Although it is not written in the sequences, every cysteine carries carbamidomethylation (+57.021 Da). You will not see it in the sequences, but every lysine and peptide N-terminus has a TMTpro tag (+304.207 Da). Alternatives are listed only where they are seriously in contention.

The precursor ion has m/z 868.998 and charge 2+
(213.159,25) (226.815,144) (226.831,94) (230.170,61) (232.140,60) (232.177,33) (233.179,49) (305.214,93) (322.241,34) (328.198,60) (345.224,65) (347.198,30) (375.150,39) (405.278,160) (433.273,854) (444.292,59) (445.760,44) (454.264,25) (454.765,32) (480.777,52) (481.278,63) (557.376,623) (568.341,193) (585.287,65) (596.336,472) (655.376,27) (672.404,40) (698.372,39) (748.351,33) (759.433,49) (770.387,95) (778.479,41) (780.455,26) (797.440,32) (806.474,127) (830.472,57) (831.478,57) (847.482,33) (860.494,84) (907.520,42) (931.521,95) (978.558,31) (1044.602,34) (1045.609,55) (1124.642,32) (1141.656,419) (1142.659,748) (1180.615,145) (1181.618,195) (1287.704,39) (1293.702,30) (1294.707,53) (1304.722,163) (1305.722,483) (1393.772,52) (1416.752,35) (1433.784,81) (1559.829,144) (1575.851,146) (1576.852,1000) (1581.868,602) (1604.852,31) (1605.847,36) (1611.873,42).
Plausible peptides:
#1 QYPITASDIVIGR (0.99)
Mods: only the fixed ones
Monoisotopic mass: 1735.9793 Da
Matched intensity: 49%
Backbone bonds with an ion: 11 of 12
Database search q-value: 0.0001
From protein: diguanylate cyclase (Bd0742, Q6MPU8)
Precursor neutral mass: 1735.981 Da
Fragment assignments:
213.159  IV internal
232.140  y2
305.214  whole tag
328.198  y3-17
345.224  y3
375.150  TASD internal
405.278  a1
433.273  b1
444.292  y4
557.376  y5
568.341  a2
585.287  PITASD internal
596.336  b2
655.376  y6-17
672.404  y6
759.433  y7
778.479  a4
806.474  b4
830.472  y8
831.478  y8 M+1
907.520  b5
931.521  y9
978.558  b6
1044.602  y10
1141.656  y11
1180.615  b8
1181.618  b8 M+1
1287.704  y12-17
1293.702  b9
1304.722  y12

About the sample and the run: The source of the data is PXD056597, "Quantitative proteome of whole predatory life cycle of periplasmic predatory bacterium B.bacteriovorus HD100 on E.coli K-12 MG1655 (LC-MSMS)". The specimen is from Bdellovibrio bacteriovorus HD100. The proteins were cleaved with trypsin. Spectra from Orbitrap Fusion Lumos.